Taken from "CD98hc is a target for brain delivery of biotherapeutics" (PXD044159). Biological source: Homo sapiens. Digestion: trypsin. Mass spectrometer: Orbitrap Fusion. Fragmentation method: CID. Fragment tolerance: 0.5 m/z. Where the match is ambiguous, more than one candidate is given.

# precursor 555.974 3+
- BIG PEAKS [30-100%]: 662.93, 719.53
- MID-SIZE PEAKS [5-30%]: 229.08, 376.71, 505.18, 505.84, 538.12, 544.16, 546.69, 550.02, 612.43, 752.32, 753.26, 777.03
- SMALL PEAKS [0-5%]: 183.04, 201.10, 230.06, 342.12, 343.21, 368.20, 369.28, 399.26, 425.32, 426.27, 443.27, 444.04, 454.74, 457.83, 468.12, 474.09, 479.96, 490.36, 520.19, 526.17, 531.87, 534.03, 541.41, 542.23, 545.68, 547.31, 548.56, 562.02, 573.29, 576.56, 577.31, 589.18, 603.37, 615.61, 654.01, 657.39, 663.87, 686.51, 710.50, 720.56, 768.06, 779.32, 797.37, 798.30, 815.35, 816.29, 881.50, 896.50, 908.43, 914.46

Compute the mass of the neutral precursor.
1664.900 Da, from (m/z − 1.00728) × 3.

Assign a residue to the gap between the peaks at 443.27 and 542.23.
The gap is 98.96, which matches valine (V), residue mass 99.07.

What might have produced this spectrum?
ISELVQYFFYK[TMT6plex] - 90%

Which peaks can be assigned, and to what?
y10^2 777.03
y7^2 612.43
precursor-H2O^3 550.02
b4-H2O 425.32
b5 542.23
b4 443.27
b2-H2O 183.04
b2 201.10

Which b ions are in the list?
b2, b4 and b5.

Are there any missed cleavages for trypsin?
None.

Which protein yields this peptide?
Phospholipid-transporting ATPase IH (ATP11A, P98196), residues 879 to 889.